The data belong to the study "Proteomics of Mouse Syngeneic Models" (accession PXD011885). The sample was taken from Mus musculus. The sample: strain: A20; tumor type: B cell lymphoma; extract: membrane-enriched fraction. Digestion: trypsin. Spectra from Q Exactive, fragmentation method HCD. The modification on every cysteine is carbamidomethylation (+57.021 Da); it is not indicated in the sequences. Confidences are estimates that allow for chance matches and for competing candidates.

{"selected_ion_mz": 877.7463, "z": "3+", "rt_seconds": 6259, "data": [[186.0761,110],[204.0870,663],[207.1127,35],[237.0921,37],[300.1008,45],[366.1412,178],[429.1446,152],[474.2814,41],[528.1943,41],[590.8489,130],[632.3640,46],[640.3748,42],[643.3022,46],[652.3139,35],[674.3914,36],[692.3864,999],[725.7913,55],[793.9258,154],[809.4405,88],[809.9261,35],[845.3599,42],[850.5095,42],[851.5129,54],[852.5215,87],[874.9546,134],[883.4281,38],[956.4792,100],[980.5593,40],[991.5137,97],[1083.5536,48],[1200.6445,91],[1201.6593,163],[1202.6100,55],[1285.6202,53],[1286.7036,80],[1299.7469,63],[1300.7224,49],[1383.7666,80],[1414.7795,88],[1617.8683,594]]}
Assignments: HexNAc-H2O oxonium at 186.0761; HexNAc oxonium at 204.0870; a(2) at 207.1127; HexHexNAc oxonium at 366.1412; y(3) at 474.2814; Hex2HexNAc oxonium at 528.1943; y(10)++ at 590.8489; y(5) at 674.3914; Y1++ at 809.4405; Y0 at 1414.7795; Y1 at 1617.8683
Possible sequences: {"FSPPVVN(HexNAc2Hex5)VTWLR": 0.90}
PTMs: an N-glycan of composition HexNAc2Hex5 on N7
Calculated mass: 2630.1997 Da
Bond coverage: 3 of 11
Observed mass: 2630.217 Da
Residues the ladder does not order: F1-S2, P3-N7, V8-T9, W10-R12